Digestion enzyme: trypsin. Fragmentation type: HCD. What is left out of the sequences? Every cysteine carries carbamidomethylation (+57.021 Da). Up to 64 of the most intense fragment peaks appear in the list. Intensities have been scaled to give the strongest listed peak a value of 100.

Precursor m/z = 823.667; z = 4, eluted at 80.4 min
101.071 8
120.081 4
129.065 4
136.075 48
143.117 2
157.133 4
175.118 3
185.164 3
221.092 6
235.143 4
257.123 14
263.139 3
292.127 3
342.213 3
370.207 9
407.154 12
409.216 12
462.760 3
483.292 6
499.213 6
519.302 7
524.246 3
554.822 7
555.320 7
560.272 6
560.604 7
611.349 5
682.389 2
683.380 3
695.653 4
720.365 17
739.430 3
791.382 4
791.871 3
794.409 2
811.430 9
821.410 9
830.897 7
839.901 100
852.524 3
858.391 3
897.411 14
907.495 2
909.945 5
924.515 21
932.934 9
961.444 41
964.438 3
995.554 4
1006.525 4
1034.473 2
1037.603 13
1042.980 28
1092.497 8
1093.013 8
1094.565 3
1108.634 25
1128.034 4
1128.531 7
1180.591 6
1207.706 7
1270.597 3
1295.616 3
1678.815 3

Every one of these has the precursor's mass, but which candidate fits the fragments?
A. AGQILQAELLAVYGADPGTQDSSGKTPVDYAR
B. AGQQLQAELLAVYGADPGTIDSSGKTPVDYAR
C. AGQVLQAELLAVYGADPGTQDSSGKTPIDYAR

A, which is AGQILQAELLAVYGADPGTQDSSGKTPVDYAR. Matches (b and y ions) = 30 for A, 10 for B and 5 for C.

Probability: 0.99
Annotated peaks:
* 101.071 = a2
* 129.065 = b2
* 136.075 = immonium Y
* 175.118 = y1
* 221.092 = internal YG
* 235.143 = internal VY-CO
* 257.123 = b3
* 263.139 = internal VY
* 292.127 = internal YGA
* 342.213 = a4
* 370.207 = b4
* 407.154 = internal YGAD
* 409.216 = y3
* 483.292 = b5
* 499.213 = internal PGTQD
* 524.246 = y4
* 560.272 = y16+++
* 560.604 = y16+++ 13C
* 611.349 = b6
* 682.389 = b7
* 695.653 = y20+++
* 720.365 = y6
* 791.382 = y15++
* 794.409 = b8-NH3
* 811.430 = b8
* 821.410 = y7
* 830.897 = y16-H2O++
* 839.901 = y16++
* 897.411 = y17++
* 907.495 = b9-NH3
* 924.515 = b9
* 932.934 = y18++
* 961.444 = y19++
* 1006.525 = y9
* 1034.473 = y20-NH3++
* 1037.603 = b10
* 1042.980 = y20++
* 1092.497 = y21++
* 1108.634 = b11
* 1128.034 = y22++
* 1128.531 = y22++ 13C
* 1180.591 = y11
* 1207.706 = b12
* 1295.616 = y12
* 1678.815 = y16